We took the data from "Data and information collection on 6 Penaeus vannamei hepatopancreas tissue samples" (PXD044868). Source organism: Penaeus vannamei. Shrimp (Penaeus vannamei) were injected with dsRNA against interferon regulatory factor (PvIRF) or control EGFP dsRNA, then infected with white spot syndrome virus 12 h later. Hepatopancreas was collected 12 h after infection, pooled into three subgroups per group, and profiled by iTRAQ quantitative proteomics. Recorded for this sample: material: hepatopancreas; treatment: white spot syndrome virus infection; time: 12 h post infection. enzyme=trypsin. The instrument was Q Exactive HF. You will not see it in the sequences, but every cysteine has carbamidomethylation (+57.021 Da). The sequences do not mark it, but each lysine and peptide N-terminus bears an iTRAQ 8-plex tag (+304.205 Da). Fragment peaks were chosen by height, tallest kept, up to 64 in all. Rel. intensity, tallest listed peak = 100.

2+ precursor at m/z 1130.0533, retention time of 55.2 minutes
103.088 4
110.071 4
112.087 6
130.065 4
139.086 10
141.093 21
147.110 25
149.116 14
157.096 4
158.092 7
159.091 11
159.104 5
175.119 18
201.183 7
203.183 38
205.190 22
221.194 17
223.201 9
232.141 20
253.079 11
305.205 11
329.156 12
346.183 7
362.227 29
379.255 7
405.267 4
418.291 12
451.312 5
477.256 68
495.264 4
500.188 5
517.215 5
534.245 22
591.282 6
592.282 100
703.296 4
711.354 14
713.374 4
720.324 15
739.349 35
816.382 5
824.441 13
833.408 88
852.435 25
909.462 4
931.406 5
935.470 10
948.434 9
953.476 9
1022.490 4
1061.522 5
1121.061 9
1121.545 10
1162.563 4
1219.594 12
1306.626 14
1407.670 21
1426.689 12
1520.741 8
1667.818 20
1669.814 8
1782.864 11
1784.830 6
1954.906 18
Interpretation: GDDFLTSGTLDLWGMNGR
Confidence: 99%
Mods: only the fixed ones
Chemical formula: C91[13C]7H151N26[15N]O32S
Matched intensity: 65%
Bonds covered: 16 of 17
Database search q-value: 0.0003
Labelled peaks: y1 at 175.119, y2 at 232.141, y3 at 346.183, y5 at 534.245, y6 at 720.324, y7 at 833.408, y8 at 948.434, y9 at 1061.522, y10 at 1162.563, y11 at 1219.594, y12 at 1306.626, y13 at 1407.670, y14 at 1520.741, y15 at 1667.818, b2 at 477.256, b3 at 592.282, b4 at 739.349, b5 at 852.435, b6 at 953.476, b11 at 1426.689, b14 at 1782.864, y1-NH3 at 158.092, y3-NH3 at 329.156, y5-NH3 at 517.215, y6-NH3 at 703.296, y7-NH3 at 816.382, y8-NH3 at 931.406, b6-H2O at 935.470, b7-H2O at 1022.490, a5 at 824.441, precursor-H2O++ at 1121.061, precursor-NH3++ at 1121.545, immonium R-NH3 at 112.087, immonium W at 159.091